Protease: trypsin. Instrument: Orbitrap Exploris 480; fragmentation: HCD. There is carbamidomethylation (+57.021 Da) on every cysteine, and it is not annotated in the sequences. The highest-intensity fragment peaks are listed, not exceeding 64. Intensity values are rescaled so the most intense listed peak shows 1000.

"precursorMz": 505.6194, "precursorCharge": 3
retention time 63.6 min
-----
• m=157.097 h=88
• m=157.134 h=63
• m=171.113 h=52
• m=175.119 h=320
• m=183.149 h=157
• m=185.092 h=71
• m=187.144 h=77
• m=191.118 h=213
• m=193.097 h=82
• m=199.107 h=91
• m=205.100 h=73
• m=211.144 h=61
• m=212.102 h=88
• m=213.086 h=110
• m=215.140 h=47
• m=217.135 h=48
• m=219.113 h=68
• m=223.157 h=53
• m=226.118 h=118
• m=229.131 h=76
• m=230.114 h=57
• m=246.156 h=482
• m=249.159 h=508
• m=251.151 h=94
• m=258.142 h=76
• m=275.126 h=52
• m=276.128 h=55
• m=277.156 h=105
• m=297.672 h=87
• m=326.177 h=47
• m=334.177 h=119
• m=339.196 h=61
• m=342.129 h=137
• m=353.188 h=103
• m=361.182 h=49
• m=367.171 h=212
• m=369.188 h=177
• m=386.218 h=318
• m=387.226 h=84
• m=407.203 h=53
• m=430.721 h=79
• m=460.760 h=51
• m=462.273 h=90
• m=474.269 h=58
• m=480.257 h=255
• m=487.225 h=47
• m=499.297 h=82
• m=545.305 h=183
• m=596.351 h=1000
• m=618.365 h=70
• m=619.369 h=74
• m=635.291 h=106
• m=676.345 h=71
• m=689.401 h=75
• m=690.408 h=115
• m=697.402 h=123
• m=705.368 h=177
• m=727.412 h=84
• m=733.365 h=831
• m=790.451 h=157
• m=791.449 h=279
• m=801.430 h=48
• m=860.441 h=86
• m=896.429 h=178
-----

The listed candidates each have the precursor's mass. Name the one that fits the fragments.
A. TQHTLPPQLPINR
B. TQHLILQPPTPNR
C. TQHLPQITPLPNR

Option C: TQHLPQITPLPNR.

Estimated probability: 99%
Fragment ions:
596.351	y5+
175.119	y1+
386.218	y3+
480.257	b4+
367.171	b3+
369.188	y3-NH3+
705.368	b6+
697.402	y6+
213.086	b2-NH3+
353.188	b6++
212.102	b2-H2O+
499.297	y4+
230.114	b2+
801.430	b7-NH3+